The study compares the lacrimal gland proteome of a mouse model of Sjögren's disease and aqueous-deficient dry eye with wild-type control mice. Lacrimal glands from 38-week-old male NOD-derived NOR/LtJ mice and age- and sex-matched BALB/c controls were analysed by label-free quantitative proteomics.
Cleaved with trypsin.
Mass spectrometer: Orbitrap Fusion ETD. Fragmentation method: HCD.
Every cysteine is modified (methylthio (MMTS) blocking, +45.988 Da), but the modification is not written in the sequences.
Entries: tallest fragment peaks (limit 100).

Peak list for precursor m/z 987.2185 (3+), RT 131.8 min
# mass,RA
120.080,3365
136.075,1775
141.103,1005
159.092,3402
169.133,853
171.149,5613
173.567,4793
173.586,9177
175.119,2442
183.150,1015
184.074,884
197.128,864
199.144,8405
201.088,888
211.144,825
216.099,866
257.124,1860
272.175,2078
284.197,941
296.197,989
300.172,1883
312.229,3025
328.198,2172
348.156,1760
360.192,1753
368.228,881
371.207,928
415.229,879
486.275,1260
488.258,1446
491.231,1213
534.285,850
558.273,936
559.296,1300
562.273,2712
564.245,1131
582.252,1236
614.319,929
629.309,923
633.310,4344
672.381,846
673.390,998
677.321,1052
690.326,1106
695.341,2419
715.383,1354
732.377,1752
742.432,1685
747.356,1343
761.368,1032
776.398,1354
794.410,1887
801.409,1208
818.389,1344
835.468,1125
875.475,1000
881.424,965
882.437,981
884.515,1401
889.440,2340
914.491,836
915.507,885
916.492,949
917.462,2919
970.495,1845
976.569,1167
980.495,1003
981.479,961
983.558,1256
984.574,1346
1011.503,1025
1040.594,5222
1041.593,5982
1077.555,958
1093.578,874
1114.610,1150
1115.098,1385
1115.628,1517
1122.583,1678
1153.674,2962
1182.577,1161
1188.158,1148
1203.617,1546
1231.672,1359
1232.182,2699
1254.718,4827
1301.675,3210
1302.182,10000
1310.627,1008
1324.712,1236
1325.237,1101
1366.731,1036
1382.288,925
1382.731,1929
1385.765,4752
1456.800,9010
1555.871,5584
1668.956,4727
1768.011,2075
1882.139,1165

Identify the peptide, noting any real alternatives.
VVLWSFFEALVLVAMTLGQIYYLKR, probability 99%

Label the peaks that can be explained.
y1 at 175.119 | y5 at 742.432 | y7 at 983.558 | y8 at 1040.594 | y9 at 1153.674 | y10 at 1254.718 | y11 at 1385.765 | y12 at 1456.800 | y13 at 1555.871 | y14 at 1668.956 | y15 at 1768.011 | y15^2 at 884.515 | y17^2 at 976.569 | y19^2 at 1114.610 | y20^2 at 1188.158 | y21^2 at 1231.672 | y22^2 at 1324.712 | b2 at 199.144 | b3 at 312.229 | a2 at 171.149 | int(ALV) at 284.197 | int(FEA) at 348.156 | int(VLWS) at 486.275 | immonium F at 120.080 | immonium Y at 136.075 | immonium W at 159.092 | y8 M+1 at 1041.593 | y21^2 M+1 at 1232.182

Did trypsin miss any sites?
The number of missed sites is 1: after K24.

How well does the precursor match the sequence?
m/z (calc) = 987.2221; error = -3.7 ppm.

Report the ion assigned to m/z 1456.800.
m/z 1456.800, ion y12, the last 12 residues (AMTLGQIYYLKR), charge 1+.

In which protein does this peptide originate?
Transmembrane emp24 domain-containing protein 2 (Tmed2, Q9R0Q3), residues 169 to 193.